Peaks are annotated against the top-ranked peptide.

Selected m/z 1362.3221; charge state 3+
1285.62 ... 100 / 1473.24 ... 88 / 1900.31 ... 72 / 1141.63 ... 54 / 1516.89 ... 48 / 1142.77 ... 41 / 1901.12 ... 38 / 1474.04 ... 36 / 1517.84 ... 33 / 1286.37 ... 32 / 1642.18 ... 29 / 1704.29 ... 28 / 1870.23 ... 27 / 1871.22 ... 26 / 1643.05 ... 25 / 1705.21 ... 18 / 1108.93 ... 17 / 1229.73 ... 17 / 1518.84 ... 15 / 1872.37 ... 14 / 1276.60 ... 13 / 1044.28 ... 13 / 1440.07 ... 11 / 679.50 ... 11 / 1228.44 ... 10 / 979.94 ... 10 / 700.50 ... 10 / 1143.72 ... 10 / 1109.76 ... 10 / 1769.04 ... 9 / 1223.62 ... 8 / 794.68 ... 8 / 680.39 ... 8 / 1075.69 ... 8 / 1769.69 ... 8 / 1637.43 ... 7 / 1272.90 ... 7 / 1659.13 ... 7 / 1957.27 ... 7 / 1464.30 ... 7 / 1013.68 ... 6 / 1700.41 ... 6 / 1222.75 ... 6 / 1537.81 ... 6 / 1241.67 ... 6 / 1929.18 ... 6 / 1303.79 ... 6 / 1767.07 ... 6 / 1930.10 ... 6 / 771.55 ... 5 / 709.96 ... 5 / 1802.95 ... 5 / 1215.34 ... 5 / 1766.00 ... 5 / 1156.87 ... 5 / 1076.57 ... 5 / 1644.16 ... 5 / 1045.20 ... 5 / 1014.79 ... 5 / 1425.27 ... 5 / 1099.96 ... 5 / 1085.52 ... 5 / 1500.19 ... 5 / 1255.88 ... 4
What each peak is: y5 = 679.50; y6 +D = 794.68; y9 +AFE = 1141.63; y12 +FID = 1516.89; y16^2 = 979.94; y17^2 +E = 1044.28; y18^2 +E = 1108.93; y20^2 +LD = 1222.75; b7 = 771.55; b9 +IE = 1013.68; b11 +EV = 1241.67; b13 +VV = 1440.07; b15 +SD = 1642.18; b17 +LD = 1870.23; b23^2 = 1285.62; b30^2 = 1704.29; b23-18^2 = 1276.60; b29-18^2 = 1637.43; b9 M+1 = 1014.79; y12 M+1 = 1517.84; b15 M+1 = 1643.05; b17 M+1 = 1871.22
Candidate peptides:
#1 AISEVRDIEEVVVSDLDEERVADFIDAFEDEFDIR - probable
PTMs: none | Monoisotopic mass: 4083.9437 Da | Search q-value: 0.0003 | Protein match: Alanine dehydrogenase (ala, A0A6C0UNH3) | Residues whose order the peaks leave open: A1-D7, I8-E9, E10-V11, S14-D15, L16-D17, R20-D23, F24-D26, A27-E29, E31-R35

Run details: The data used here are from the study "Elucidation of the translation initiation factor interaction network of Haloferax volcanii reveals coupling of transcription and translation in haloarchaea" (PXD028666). The sample derives from Haloferax volcanii. The study maps the protein-protein interaction network of archaeal translation initiation factors and RNA polymerase subunits in Haloferax volcanii. N-terminally His6-tagged baits were overproduced in deletion or wild-type strains, affinity isolated under high salt, and co-isolated proteins identified by LC-MS/MS, with DHFR-overproducing and empty-vector strains as negative controls, in three biological replicates. The sample: material: cytoplasmic extract, nickel affinity eluate; extract: His6-tag co-affinity isolation, tryptic digest. The protease here was trypsin. MS2 spectra: CID, acquired on LTQ Orbitrap Velos. Fragment m/z values are accurate only to about 0.5.